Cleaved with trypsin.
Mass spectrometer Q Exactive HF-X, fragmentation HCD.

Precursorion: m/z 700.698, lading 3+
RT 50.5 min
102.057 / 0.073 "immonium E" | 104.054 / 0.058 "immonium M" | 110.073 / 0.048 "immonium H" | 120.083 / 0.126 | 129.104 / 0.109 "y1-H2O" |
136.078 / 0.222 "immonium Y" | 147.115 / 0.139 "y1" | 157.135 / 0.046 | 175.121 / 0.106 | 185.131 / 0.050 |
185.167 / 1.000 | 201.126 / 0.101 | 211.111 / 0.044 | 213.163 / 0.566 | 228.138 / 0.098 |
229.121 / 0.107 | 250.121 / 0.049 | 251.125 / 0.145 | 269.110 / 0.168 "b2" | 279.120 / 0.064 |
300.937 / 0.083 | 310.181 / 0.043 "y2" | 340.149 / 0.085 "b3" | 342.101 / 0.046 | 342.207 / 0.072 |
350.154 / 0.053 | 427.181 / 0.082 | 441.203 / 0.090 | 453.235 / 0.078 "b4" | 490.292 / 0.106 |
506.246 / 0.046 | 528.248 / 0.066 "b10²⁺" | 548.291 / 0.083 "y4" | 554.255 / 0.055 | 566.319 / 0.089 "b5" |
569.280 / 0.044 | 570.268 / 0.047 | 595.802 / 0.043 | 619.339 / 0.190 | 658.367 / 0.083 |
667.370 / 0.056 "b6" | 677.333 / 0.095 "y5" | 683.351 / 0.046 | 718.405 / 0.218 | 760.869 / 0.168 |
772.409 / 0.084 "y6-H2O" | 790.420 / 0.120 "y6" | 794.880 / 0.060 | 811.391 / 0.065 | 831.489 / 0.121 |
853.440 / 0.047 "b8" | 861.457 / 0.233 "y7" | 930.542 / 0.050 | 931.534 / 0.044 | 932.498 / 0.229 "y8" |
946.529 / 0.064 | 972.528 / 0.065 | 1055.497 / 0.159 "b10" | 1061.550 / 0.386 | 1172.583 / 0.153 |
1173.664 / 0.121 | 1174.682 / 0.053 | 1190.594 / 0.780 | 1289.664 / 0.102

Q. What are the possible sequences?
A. MHALLTGESDLAALETHYK (confidence 99%)

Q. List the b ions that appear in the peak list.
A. b2, b3, b4, b5, b6, b8 and b10.

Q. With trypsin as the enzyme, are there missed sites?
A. None were missed.

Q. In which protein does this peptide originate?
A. CCA-adding enzyme (cca, A0AAW9JY30, Carnobacterium maltaromaticum), residues 318 to 336.